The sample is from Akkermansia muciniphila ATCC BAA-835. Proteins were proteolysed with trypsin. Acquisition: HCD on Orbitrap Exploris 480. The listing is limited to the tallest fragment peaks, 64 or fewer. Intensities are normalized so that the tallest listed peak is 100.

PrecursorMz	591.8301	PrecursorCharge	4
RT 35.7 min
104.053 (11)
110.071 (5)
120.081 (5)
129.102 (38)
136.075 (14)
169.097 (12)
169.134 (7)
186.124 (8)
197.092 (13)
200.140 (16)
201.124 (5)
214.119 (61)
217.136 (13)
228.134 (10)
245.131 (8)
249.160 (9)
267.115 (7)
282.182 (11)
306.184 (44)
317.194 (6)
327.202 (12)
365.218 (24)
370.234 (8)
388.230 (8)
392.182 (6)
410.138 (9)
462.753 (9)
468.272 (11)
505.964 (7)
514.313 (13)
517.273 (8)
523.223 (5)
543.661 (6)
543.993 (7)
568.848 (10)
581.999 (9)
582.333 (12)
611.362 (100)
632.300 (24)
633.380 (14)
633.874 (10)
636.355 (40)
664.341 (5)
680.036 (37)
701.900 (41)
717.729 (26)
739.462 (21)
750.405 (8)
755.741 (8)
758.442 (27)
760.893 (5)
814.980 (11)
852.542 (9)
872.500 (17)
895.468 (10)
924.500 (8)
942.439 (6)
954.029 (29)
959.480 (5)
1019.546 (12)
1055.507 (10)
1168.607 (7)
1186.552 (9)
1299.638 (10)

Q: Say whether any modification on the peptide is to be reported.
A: No, there is none to report.

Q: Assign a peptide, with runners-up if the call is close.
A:
1) VNLMYDILHEGNIIKPPKGGR (99%)

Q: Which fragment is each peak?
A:
514.313  y5
611.362  y6
306.184  y6^2
739.462  y7
370.234  y7^2
852.542  y8
568.848  y11^2
701.900  y13^2
468.272  y13^3
758.442  y14^2
505.964  y14^3
814.980  y15^2
543.661  y15^3
872.500  y16^2
581.999  y16^3
954.029  y17^2
636.355  y17^3
1019.546  y18^2
680.036  y18^3
717.729  y19^3
755.741  y20^3
214.119  b2
327.202  b3
197.092  b2-NH3
186.124  a2
200.140  internal NL-CO
217.136  internal LM-CO
228.134  internal NL
245.131  internal LM
392.182  internal YDI
410.138  internal MYD
523.223  internal LMYD
104.053  imm. M
110.071  imm. H
136.075  imm. Y
543.993  y15^3 isotope
582.333  y16^3 isotope

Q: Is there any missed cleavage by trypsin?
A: The missed-cleavage count is 1, with no cut after K18.

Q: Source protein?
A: site-specific DNA-methyltransferase (adenine-specific) (Amuc_1521, B2ULF5), residues 303 to 323.

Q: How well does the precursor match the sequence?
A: The calculated value is m/z 591.8269, and the resulting error is +5.5 ppm.